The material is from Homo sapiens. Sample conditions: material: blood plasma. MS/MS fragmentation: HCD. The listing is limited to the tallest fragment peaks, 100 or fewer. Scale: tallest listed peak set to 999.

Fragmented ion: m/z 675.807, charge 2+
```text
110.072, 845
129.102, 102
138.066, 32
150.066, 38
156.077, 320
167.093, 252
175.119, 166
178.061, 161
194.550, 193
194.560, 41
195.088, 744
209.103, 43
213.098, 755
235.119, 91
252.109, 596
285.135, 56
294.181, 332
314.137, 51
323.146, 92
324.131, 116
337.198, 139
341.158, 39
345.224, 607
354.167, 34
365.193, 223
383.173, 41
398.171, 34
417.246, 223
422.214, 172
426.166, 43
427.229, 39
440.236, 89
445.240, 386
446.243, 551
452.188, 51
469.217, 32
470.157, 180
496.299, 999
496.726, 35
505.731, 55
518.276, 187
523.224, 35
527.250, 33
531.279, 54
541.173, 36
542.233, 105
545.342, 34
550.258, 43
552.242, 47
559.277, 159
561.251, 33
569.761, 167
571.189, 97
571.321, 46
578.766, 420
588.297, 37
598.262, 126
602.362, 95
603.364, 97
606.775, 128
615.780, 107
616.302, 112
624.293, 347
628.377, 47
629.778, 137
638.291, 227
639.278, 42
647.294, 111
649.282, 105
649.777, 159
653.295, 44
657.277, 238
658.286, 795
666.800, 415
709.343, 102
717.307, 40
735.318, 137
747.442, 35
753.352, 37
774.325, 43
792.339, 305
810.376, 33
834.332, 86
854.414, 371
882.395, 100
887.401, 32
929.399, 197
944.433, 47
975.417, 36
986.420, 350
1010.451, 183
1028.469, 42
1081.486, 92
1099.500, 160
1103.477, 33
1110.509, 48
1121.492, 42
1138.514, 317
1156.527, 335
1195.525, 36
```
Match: GHGLGHGHEQQHG
Assignment confidence: 99%
Modified residues: none; Calculated monoisotopic mass: 1349.5973 Da; Share of listed intensity explained: 50%; Bonds covered: 12 of 12; Source protein: Kininogen-1 (KNG1, P01042); Organism: Homo sapiens; Neutral mass: 1349.599 Da; Residues whose order the peaks leave open: none
Identified fragments:
110.07: immonium H
213.10: y_2
195.09: b_2
252.11: b_3
578.77: y_11^2+
666.80: p-18^2+
986.42: y_9
1156.53: y_11
1138.51: b_11
792.34: y_7
167.09: a_2
638.29: b_12^2+
365.19: b_4
929.40: y_8
1010.45: b_10
422.21: b_5
569.76: b_11^2+
1099.50: y_10
559.28: b_6
337.20: a_4
629.78: b_12-17^2+
735.32: y_6
598.26: y_5
324.13: y_3-17
616.30: b_7
647.29: y_12^2+
882.40: b_9
323.15: y_3-18
1081.49: y_10-18
505.73: b_10^2+
531.28: a_6
452.19: y_4-17
550.26: y_10^2+
774.33: y_7-18
1121.49: b_11-17
717.31: y_6-18
341.16: y_3
753.35: b_8
588.30: a_7
523.22: internal-HEQQ
496.73: b_10-18^2+
561.25: b_11-17^2+
469.22: y_4